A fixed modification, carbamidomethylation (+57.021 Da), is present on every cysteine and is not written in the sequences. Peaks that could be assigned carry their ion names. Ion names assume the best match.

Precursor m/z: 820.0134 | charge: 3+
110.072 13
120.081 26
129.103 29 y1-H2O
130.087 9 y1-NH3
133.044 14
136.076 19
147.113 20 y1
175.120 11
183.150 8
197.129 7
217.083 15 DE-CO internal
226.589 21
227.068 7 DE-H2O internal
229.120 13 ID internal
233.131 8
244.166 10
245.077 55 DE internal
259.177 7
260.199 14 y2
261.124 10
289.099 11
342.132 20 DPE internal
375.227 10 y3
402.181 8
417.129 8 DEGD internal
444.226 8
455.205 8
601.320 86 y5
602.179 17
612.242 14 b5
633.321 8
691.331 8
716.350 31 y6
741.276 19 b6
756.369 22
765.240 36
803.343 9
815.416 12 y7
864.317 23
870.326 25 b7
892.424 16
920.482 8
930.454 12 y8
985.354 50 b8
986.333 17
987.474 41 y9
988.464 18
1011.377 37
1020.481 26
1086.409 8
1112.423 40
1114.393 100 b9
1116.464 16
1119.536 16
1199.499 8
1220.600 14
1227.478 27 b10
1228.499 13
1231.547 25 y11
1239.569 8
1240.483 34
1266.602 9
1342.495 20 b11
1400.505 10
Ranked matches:
- (-17.03)-QNRDDEEDEIDEGDVDPEDLK (99%)
Modifications: cyclisation to pyroglutamate on the N-terminus
Elemental formula: C98H148N26O48
Calculated monoisotopic mass: 2456.9939 Da
Bonds covered: 15 of 20
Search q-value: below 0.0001
Observed mass: 2457.018 Da

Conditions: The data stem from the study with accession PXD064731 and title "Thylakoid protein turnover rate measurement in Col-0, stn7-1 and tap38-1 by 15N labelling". The sample is from Arabidopsis thaliana. Sample conditions: strain: Col-0; genotype: wild type; treatment: 15N metabolic labelling. The peptides come from proteins digested with trypsin. Acquisition details: instrument Orbitrap Exploris 240, fragmentation HCD.